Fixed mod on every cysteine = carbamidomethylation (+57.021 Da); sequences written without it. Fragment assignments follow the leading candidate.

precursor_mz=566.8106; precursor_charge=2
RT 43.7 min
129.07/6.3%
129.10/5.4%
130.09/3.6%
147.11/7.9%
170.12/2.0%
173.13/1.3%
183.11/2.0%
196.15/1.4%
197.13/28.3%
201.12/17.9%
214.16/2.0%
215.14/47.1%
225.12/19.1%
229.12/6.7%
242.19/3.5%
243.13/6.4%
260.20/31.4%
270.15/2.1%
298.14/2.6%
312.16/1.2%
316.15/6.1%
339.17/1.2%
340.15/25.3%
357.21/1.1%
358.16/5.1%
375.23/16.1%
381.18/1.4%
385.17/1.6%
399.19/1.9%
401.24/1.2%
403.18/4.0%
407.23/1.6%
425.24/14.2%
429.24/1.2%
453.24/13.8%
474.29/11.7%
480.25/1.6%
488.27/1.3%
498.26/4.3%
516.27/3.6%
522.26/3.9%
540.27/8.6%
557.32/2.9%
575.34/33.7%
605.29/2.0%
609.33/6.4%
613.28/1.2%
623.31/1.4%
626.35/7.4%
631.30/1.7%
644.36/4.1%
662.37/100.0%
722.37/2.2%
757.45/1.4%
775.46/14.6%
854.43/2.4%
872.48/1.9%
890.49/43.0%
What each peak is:
147.11  y1 +K
260.20  y2 +L
375.23  y3 +D
474.29  y4 +V
575.34  y5 +T
662.37  y6 +S
775.46  y7 +L
890.49  y8 +D
243.13  b2 +Q[Deamidated]I
358.16  b3 +D
129.10  y1-H2O
130.09  y1-NH3
242.19  y2-H2O
357.21  y3-H2O
644.36  y6-H2O
757.45  y7-H2O
872.48  y8-H2O
225.12  b2-H2O
340.15  b3-H2O
453.24  b4-H2O
540.27  b5-H2O
215.14  a2
173.13  int LS-CO
183.11  int LS-H2O
201.12  int LS
229.12  int ID
298.14  int DLS-H2O
316.15  int DLS
401.24  int LSTV
403.18  int STVD
429.24  int IDLS
Interpretation: Q[Deamidated]IDLSTVDLK, 99%
Precursor error: +3.8 ppm; Observed mass: 1131.607 Da

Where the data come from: The sample was obtained from Homo sapiens. Cleaved with trypsin. Fragmentation | HCD.